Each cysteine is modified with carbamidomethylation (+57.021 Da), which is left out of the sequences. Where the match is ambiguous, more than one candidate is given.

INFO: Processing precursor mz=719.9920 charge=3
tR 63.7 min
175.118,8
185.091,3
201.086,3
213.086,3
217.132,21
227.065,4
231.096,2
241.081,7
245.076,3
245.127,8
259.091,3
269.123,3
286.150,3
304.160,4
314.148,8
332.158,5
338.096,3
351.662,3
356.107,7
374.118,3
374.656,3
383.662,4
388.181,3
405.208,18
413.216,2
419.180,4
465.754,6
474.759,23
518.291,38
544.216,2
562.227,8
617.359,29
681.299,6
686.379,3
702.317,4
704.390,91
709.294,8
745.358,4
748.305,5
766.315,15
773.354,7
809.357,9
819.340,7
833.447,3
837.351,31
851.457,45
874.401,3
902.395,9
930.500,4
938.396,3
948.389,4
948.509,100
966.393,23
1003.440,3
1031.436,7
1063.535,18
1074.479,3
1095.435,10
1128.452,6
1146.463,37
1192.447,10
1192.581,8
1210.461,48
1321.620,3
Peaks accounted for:
175.118	y(1) +R
304.160	y(2) +E
405.208	y(3) +T
518.291	y(4) +L
617.359	y(5) +V
704.390	y(6) +S
851.457	y(7) +F
948.509	y(8) +P
474.759	y(8) 2+
1063.535	y(9) +D
1192.581	y(10) +E
1321.620	y(11) +E
286.150	b(2) +ER
562.227	b(4) +EM(+15.99)
709.294	b(5) +F
766.315	b(6) +G
383.662	b(6) 2+
837.351	b(7) +A
419.180	b(7) 2+
966.393	b(8) +E
1095.435	b(9) +E
1210.461	b(10) +D
388.181	y(3)-NH3
686.379	y(6)-H2O
833.447	y(7)-H2O
930.500	y(8)-H2O
465.754	y(8)-H2O 2+
269.123	b(2)-NH3
544.216	b(4)-H2O
702.317	b(6)-CH4SO
748.305	b(6)-H2O
374.656	b(6)-H2O 2+
773.354	b(7)-CH4SO
819.340	b(7)-H2O
902.395	b(8)-CH4SO
948.389	b(8)-H2O
1031.436	b(9)-CH4SO
1146.463	b(10)-CH4SO
1192.447	b(10)-H2O
681.299	a(5)
809.357	a(7)
938.396	a(8)
185.091	int. DP-CO
201.086	int. AE
213.086	int. DP
217.132	int. PF-CO
227.065	int. ED-H2O
231.096	int. TE
241.081	int. EE-H2O
245.076	int. ED
245.127	int. PF
259.091	int. EE
314.148	int. PFS-H2O
332.158	int. PFS
356.107	int. EED-H2O
374.118	int. EED
Likeliest peptide: EREM(+15.99)FGAEEDPFSVLTER 0.99
PTMs: oxidation on M4; Formula: C92H140N24O34S; Theoretical neutral mass: 2156.9684 Da; Error: -6.6 ppm; Share of listed intensity explained: 97%; Bond coverage: 15 of 17; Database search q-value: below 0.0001

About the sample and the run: Proteins were proteolysed with trypsin. Spectra from Orbitrap Fusion Lumos, fragmentation method HCD.